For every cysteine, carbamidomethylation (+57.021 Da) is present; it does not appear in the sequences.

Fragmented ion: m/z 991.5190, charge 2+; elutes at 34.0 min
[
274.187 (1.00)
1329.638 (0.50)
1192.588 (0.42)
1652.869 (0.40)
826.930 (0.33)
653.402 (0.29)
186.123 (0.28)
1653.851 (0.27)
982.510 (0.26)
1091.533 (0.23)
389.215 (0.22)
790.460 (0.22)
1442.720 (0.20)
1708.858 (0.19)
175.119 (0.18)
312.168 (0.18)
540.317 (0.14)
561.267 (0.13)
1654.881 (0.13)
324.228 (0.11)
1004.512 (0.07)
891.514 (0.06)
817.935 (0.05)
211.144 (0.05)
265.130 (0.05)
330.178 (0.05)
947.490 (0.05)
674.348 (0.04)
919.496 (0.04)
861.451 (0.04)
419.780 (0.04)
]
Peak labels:
175.119: y_1 +R
274.187: y_2 +V
389.215: y_3 +D
561.267: y_5 +GD
674.348: y_6 +I
947.490: y_9 +SSV
1004.512: y_10 +G
1091.533: y_11 +S
1192.588: y_12 +T
1329.638: y_13 +H
1442.720: y_14 +L
1652.869: y_16 +PL
826.930: y_16++
919.496: y_18++ +GK
330.178: b_4
540.317: b_6 +PL
653.402: b_7 +L
790.460: b_8 +H
891.514: b_9 +T
1708.858: b_18
817.935: y_16-H2O++
312.168: b_4-H2O
982.510: p-H2O++
186.123: int. GK
211.144: int. PL
324.228: int. PLL
Sequence: GSGKPLLHTSGSSVIGDDVR
Confidence: confident, 99%
Modifications: none
Chemical formula: C83H140N26O30
Monoisotopic mass: 1981.0229 Da
Precursor error: +0.3 ppm
Intensity explained: 92%
Backbone bonds with an ion: 13 of 19
Protein match: Male sterility protein-like protein (MXAN_5469, Q1D161)
Protein positions: 89-108
Taxon: Myxococcus xanthus
Measured neutral mass: 1981.023 Da
Order not shown by the fragments: G1-S2, G3-K4, P5-L6, S12-V14, G16-D17

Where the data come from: Organism of origin: Myxococcus xanthus DK 1622. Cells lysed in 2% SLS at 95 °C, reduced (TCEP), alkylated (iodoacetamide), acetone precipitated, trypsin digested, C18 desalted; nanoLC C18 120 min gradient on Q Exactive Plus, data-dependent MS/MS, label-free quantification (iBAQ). Recorded for this sample: strain: DK1622 derivative. The proteins underwent trypsin digestion.